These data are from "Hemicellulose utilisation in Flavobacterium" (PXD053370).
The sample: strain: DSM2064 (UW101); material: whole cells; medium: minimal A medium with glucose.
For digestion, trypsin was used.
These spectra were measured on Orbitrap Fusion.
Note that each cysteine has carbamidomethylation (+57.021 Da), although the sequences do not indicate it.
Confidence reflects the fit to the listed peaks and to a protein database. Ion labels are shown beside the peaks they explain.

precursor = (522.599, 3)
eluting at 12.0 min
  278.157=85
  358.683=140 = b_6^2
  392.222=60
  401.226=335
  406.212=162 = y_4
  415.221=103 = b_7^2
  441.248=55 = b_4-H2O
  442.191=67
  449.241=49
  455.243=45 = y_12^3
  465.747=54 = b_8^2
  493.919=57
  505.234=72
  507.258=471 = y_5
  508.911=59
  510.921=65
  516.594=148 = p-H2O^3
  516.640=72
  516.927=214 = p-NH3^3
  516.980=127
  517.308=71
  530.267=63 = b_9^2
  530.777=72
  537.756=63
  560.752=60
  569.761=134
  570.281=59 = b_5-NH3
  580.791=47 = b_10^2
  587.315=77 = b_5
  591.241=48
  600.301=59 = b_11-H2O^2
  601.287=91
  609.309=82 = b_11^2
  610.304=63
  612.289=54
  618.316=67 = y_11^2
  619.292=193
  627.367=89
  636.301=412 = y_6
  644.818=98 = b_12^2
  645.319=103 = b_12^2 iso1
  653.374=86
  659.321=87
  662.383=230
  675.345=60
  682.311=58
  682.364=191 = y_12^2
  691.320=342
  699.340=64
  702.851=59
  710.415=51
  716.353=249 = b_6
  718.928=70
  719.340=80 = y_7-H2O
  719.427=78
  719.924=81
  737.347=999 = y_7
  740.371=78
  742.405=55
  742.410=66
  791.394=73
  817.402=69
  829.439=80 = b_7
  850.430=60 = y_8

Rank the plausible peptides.
* SDKKQEITETGAMK	firm, 99%